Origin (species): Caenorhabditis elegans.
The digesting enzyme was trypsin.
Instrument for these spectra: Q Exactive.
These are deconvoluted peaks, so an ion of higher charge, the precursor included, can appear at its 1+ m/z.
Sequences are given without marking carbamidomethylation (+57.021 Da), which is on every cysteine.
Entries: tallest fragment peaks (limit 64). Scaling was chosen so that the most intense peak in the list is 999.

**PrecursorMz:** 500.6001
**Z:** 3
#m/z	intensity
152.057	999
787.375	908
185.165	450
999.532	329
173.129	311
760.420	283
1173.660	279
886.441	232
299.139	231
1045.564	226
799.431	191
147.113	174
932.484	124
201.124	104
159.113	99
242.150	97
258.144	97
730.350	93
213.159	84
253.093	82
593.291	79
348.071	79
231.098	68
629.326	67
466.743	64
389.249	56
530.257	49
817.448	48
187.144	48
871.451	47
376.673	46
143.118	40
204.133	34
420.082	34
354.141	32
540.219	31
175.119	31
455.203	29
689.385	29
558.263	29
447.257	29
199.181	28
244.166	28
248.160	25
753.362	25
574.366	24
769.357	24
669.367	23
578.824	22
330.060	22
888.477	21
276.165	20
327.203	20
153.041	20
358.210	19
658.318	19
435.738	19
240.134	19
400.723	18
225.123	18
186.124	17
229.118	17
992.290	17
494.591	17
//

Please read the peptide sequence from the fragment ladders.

The precursor appears at m/z 500.6001 with charge 3+; its neutral mass is 1498.778 Da.

y series, read from the C-terminus, starting from water plus a proton (19.018):
y1 175.119: +156.101 = R
y2 276.165: +101.046 = T
y3 389.249: +113.084 = L/I
y5 574.366: +185.117 = perhaps G + K (order unknown)
y7 817.448: +243.082 = perhaps D + Q, or E + N, or G + W (order unknown)
y8 932.484: +115.036 = D
y9 1045.564: +113.080 = L/I
y10 1173.660: +128.096 = K
Step from the final y ion to the whole peptide (MH+): 326.13 = maybe Y + Y

Result: [326.13 Da]KLD[243.082 Da][185.117 Da]LTR, incomplete where a mass is shown. L is written for L/I.

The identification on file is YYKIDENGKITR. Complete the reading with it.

326.13: YY, 326.127 by calculation
243.082: EN, 243.086 by calculation
185.117: GK, 185.116 by calculation
Whole peptide: calculated 1498.778 Da, measured 1498.778.

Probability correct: 0.99
Fragment assignments: 175.12 y1; 276.17 y2; 389.25 y3; 574.37 y5; 817.45 y7; 932.48 y8; 466.74 y8^2; 1045.56 y9; 1173.66 y10; 186.12 y3-H2O^2; 578.82 y10-NH3^2; 455.20 b7-NH3^2; 299.14 a2; 494.59 p-H2O^3